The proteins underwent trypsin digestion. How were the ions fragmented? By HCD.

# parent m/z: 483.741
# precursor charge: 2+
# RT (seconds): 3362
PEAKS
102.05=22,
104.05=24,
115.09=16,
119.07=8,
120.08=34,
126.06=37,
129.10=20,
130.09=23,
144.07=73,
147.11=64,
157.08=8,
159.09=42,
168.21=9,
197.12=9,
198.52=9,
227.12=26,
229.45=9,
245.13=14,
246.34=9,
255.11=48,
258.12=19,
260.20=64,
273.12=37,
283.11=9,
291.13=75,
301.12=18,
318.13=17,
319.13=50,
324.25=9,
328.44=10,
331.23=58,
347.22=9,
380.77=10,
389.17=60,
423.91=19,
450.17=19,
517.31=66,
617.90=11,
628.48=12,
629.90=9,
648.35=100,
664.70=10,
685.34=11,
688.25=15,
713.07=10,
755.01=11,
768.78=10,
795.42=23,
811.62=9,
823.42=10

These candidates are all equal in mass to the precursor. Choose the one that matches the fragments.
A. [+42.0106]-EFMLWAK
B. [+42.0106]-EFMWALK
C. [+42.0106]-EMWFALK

B, i.e. [+42.0106]-EFMWALK.

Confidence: high
Fragment assignments: 147.11 y1, 260.20 y2, 331.23 y3, 517.31 y4, 648.35 y5, 795.42 y6, 319.13 b2, 450.17 b3, 129.10 y1-H2O, 130.09 y1-NH3, 301.12 b2-H2O, 144.07 a1, 291.13 a2, 258.12 int. WA, 318.13 int. MW, 389.17 int. MWA, 102.05 immonium E, 104.05 immonium M, 120.08 immonium F, 159.09 immonium W